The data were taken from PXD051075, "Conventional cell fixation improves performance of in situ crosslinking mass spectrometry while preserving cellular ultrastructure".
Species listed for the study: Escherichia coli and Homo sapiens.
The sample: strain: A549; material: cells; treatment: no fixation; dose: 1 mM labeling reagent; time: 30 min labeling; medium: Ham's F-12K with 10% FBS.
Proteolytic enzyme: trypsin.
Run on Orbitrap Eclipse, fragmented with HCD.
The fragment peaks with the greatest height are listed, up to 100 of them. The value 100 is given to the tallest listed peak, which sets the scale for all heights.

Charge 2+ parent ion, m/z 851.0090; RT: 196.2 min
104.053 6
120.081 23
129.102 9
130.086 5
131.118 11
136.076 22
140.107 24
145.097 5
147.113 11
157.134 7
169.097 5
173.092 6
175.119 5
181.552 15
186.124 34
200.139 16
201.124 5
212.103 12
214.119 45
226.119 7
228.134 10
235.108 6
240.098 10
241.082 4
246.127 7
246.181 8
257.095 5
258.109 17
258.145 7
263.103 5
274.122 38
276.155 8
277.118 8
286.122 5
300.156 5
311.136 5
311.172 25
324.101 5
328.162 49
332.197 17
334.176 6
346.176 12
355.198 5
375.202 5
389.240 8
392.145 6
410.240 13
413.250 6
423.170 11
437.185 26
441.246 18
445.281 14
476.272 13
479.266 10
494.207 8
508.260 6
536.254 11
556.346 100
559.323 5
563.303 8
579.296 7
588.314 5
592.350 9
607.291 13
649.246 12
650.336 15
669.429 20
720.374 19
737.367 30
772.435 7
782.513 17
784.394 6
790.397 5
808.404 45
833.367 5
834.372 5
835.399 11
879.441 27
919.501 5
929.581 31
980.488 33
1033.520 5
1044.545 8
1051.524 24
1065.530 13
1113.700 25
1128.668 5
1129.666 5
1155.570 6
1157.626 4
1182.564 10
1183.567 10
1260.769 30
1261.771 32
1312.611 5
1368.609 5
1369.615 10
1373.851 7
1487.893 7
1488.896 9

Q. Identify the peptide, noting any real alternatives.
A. NVNIFK[Propionyl]FIIPNVVK
Reliability: fairly confident

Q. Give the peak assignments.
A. 120.081 immonium F, 129.102 y1-H2O, 130.086 y1-NH3, 147.113 y1, 186.124 a2, 214.119 b2, 246.181 y2, 311.136 b3-NH3, 311.172 internal PNV, 328.162 b3, 375.202 internal NIF, 410.240 internal PNVV, 413.250 a4, 441.246 b4, 445.281 internal IFK[Propionyl], 479.266 internal FK[Propionyl]F, 556.346 y5, 559.323 internal NIFK[Propionyl], 588.314 b5, 592.350 internal IFK[Propionyl]F, 669.429 y6, 772.435 b6, 782.513 y7, 919.501 b7, 929.581 y8, 1113.700 y9, 1260.769 y10, 1261.771 y10 M+1, 1373.851 y11, 1487.893 y12, 1488.896 y12 M+1

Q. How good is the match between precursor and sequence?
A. The calculated m/z is 851.0085, so the error is +0.5 ppm.

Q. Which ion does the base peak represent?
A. m/z 556.346 is due to y5, that is, the last 5 residues (PNVVK), charge 1+.

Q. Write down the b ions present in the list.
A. b2, b3, b4, b5, b6 and b7.

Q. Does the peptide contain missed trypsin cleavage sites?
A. The peptide contains none.